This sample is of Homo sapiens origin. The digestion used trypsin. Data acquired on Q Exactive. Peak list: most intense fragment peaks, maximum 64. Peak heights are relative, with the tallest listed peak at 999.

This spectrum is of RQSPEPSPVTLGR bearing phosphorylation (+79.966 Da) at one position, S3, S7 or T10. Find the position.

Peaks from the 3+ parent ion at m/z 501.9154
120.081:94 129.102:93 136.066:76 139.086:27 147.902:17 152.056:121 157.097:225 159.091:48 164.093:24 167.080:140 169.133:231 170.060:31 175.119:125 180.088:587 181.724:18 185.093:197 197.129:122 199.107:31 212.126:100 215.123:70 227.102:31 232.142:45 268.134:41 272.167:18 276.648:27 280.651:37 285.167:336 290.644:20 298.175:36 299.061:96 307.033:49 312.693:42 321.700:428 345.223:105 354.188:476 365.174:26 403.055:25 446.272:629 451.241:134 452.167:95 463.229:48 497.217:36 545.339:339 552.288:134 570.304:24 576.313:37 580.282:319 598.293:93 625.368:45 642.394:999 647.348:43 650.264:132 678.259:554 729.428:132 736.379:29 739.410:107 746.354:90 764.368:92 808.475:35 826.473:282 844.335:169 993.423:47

A fit to b5 at 678.259, y7 at 729.428 and y8 at 826.473 is obtained with S3 and not with S7. Modification at S3 explains y4 at 446.272, y6 at 642.394 and b5 at 678.259; modification at T10 does not. Position of the modification: S3. Written out: RQS(ph)PEPSPVTLGR.

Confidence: very high, 99%
What each peak is:
157.097 → PS-CO internal
167.080 → PS-H2O internal
169.133 → PV-CO internal
175.119 → y1
185.093 → PS internal
197.129 → PV internal
199.107 → PE-CO internal
227.102 → PE internal
232.142 → y2
285.167 → b2
290.644 → b5-H3PO4²⁺
298.175 → PVT internal
312.693 → y6-H2O²⁺
321.700 → y6²⁺
345.223 → y3
354.188 → b3-H3PO4
446.272 → y4
451.241 → b4-H3PO4
452.167 → b3
545.339 → y5
580.282 → b5-H3PO4
625.368 → y6-NH3
642.394 → y6
650.264 → a5
678.259 → b5
729.428 → y7
764.368 → b7-H3PO4
808.475 → y8-H2O
826.473 → y8
844.335 → b7-H2O